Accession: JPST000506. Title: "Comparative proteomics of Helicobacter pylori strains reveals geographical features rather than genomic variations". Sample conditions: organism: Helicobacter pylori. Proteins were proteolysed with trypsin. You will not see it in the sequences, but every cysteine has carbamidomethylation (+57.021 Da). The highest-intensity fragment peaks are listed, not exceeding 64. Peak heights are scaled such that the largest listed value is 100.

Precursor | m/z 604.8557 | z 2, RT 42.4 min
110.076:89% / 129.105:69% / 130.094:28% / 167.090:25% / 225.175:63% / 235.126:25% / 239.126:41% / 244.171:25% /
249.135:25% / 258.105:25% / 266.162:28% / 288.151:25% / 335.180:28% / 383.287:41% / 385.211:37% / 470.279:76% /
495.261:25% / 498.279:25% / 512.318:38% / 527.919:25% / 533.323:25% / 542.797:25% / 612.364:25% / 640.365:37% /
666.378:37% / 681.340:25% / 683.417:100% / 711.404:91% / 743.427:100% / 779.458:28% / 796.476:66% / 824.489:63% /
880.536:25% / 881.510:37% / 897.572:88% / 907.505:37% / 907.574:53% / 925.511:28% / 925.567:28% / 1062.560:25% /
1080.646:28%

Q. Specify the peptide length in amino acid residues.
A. 10 amino acid residues.

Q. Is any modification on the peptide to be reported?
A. No reportable modification.

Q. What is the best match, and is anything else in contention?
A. {"RLLEQALTHK": 0.99}

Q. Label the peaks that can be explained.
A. 683.417 = a6, 711.404 = b6, 470.279 = y8(2+), 824.489 = b7, 383.287 = b3, 512.318 = b4, 385.211 = y3, 640.365 = b5, 907.505 = b8-H2O, 266.162 = y2-H2O, 925.567 = b8, 1062.560 = b9

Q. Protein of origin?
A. Ribonuclease 3 (rnc, P56118, Helicobacter pylori), residues 33 to 42.

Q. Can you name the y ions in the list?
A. y3 and y8.